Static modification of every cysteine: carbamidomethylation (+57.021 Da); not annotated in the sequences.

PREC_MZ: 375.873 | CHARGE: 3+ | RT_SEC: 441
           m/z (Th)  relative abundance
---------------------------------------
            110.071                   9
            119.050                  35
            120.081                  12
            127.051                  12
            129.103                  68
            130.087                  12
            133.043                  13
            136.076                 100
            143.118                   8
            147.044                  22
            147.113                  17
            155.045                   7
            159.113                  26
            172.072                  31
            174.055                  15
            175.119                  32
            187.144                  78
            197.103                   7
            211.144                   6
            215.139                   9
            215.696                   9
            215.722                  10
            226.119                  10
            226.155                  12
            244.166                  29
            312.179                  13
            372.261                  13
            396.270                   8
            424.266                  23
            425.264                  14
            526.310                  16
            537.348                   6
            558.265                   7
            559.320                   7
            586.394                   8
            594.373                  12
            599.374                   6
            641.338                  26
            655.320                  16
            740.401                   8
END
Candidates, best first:
1. TLGNVDTLHR [99%]
Formula: C47H80N16O16
Calculated monoisotopic mass: 1124.5938 Da
Matched intensity: 30%
Bonds covered: 7 of 9
From protein: 4a-hydroxytetrahydrobiopterin dehydratase (BRADI_1g78660v3, A0A2K2DVU2)
Location: 86-95
Order taken from the database: T1-L2, G3-N4
Explained peaks:
y1 +R: 175.12
y2 +H: 312.18
y3 +L: 425.26
y4 +T: 526.31
y5 +D: 641.34
y6 +V: 740.40
b2 +TL: 215.14
a2: 187.14
a3: 244.17
imm(H): 110.07

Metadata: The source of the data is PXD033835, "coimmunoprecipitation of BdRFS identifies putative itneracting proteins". The sample was obtained from Brachypodium distachyon. Sample conditions: material: leaf; health: healthy; extract: co-immunoprecipitation eluate, in-gel trypsin digest. Protein cleavage by trypsin. The spectra come from Q Exactive HF, and fragmentation was by HCD.